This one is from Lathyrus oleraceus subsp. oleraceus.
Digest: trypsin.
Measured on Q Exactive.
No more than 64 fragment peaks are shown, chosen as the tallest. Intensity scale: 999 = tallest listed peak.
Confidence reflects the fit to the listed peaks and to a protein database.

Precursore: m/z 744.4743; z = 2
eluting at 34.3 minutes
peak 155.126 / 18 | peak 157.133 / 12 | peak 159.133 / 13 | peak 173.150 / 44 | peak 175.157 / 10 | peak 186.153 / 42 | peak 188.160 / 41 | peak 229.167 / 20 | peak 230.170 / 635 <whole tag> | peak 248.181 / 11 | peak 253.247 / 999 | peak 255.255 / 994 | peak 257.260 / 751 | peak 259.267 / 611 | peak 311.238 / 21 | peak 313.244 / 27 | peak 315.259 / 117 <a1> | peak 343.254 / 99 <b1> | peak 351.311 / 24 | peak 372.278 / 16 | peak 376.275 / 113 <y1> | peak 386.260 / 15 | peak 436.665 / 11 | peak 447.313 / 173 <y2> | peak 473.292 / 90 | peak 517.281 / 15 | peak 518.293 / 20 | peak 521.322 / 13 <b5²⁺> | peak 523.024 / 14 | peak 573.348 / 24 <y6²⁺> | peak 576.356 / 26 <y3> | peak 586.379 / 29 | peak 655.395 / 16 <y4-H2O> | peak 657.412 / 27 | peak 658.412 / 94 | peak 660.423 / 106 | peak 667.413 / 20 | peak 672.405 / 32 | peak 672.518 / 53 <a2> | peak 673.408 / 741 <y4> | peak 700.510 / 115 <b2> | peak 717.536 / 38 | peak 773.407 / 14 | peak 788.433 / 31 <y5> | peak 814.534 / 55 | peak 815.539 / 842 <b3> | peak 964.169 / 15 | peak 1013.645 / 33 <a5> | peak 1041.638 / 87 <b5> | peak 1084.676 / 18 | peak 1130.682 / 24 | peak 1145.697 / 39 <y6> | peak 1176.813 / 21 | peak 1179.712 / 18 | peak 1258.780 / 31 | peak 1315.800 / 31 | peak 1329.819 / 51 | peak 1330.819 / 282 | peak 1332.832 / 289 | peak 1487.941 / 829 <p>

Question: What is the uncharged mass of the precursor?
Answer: First m/z − 1.00728, then × 2: 1486.934 Da.

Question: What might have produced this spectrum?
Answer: (tmt)-IK(tmt)DPEAK(tmt)
Confidence in the match: very high